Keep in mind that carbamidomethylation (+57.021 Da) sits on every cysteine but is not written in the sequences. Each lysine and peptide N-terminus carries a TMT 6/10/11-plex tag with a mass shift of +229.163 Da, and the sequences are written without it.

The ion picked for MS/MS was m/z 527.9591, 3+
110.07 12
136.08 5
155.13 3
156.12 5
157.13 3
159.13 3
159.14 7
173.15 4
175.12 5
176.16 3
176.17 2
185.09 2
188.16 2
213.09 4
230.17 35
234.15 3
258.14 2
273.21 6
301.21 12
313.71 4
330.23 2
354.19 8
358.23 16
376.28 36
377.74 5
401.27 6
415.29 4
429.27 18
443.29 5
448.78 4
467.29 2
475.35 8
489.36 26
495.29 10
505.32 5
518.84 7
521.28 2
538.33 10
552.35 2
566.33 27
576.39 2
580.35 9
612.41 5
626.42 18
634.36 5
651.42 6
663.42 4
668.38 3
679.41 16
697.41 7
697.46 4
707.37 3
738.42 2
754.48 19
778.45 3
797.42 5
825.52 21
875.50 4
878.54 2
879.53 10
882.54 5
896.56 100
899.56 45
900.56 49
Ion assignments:
376.28: y1
475.35: y2
576.39: y3
663.42: y4
778.45: y5
875.50: y6
358.23: b1
495.29: b2
707.37: b4
354.19: b4++
330.23: a1
467.29: a2
110.07: imm. H
230.17: intact tag
Best hit: QHPDPDSTVK
How sure: almost certain
Next best: none
Elemental formula: C63[13C]8H114N16[15N]2O22; Theoretical neutral mass: 1580.8564 Da; Error: -0.6 ppm; Backbone bonds with an ion: 8 of 9; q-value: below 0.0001; Species: Mus musculus

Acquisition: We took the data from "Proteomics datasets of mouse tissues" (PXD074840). The sample under study is from Mus musculus. The sample: strain: C57BL/6N; sex: male and female mixed in TMT set. Proteins were cut into peptides with trypsin. The instrument in this experiment was Orbitrap Exploris 240; ions were fragmented by HCD.